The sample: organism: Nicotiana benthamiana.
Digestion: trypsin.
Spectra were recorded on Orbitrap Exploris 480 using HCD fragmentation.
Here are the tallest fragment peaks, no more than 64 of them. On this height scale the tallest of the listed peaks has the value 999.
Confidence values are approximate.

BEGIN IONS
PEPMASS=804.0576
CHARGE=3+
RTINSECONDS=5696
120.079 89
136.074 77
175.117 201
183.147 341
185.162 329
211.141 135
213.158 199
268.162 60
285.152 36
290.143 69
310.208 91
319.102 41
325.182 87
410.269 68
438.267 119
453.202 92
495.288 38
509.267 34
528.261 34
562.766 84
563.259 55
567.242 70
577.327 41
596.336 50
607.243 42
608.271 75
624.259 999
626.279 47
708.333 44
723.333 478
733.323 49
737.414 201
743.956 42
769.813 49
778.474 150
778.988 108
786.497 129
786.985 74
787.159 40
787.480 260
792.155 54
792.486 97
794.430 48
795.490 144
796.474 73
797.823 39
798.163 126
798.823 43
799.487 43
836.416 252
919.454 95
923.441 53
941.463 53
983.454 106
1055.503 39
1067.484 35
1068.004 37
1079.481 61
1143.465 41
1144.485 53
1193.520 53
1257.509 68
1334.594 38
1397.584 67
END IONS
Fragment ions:
mz,ion
136.074,imm. Y
175.117,y1
185.162,a2
213.158,b2
268.162,int. PIG
285.152,int. GGLG
290.143,y2
310.208,b3
319.102,int. GM[Oxidation]N
325.182,int. PIGG
438.267,int. PIGGL
453.202,y3
495.288,int. PIGGLG
567.242,y4
607.243,y5-17
624.259,y5
723.333,y6
836.416,y7
919.454,y8-64
983.454,y8
1079.481,y9-64
1143.465,y9
1193.520,y10-64
1257.509,y10
1397.584,y12-64
Best candidate: VLPIGGLGEIGM[Oxidation]NC[Carbamidomethyl]M[Oxidation]LVGNYDR
Certainty: 90%
Molecular formula: C102H168N28O33S3
Error: +0.8 ppm
Matched intensity: 54%
Cleavages seen: 12 of 21
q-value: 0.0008
Neutral mass: 2409.151 Da
Order not fixed by the main ion series: V1-L2, I4-M12